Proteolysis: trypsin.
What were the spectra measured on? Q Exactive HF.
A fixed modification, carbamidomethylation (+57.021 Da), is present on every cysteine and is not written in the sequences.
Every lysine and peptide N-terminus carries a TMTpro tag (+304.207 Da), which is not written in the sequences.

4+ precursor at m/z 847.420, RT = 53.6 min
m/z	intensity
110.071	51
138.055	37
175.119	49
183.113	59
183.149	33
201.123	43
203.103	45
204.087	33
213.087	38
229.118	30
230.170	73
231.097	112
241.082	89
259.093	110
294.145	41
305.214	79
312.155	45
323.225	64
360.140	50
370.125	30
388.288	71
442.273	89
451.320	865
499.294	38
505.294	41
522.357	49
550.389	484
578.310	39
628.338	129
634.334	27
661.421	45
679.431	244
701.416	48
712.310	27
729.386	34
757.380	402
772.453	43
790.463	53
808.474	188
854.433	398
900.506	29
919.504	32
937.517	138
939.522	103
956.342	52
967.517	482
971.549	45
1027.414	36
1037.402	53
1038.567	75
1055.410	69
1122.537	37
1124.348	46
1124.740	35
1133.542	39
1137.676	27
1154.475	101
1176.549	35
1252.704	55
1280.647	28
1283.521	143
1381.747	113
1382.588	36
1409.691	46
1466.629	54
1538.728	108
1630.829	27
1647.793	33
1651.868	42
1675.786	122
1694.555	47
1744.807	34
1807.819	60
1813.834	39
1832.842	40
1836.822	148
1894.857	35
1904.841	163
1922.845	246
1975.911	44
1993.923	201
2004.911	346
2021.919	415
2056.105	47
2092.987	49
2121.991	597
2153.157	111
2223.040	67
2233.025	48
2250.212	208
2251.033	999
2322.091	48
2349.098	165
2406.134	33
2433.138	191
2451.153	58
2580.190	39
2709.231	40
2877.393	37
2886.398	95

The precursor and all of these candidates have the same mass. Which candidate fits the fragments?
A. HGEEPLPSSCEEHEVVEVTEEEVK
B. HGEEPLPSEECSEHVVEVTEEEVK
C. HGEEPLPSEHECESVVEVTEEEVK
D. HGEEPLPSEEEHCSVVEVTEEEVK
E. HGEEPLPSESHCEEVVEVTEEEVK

HGEEPLPSEEEHCSVVEVTEEEVK, labeled D. Ion matches (b and y): 15 for A, 17 for B, 16 for C, 19 for D and 16 for E.

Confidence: 99%
Peak assignments:
mz,ion
451.320,y1
550.389,y2
679.431,y3
808.474,y4
937.517,y5
1038.567,y6
442.273,b1
499.294,b2
628.338,b3
757.380,b4
854.433,b5
967.517,b6
1280.647,b9
1409.691,b10
1538.728,b11
1675.786,b12
1922.845,b14
2021.919,b15
2349.098,b18
661.421,y3-H2O
790.463,y4-H2O
919.504,y5-H2O
1904.841,b14-H2O
729.386,a4
939.522,a6
1647.793,a12
1894.857,a14
1993.923,a15
183.113,VT-H2O internal
201.123,VT internal
203.103,TE-CO internal
213.087,TE-H2O internal
229.118,VE internal
231.097,TE internal
241.082,EE-H2O internal
259.093,EE internal
360.140,TEE internal
110.071,imm H
305.214,whole tag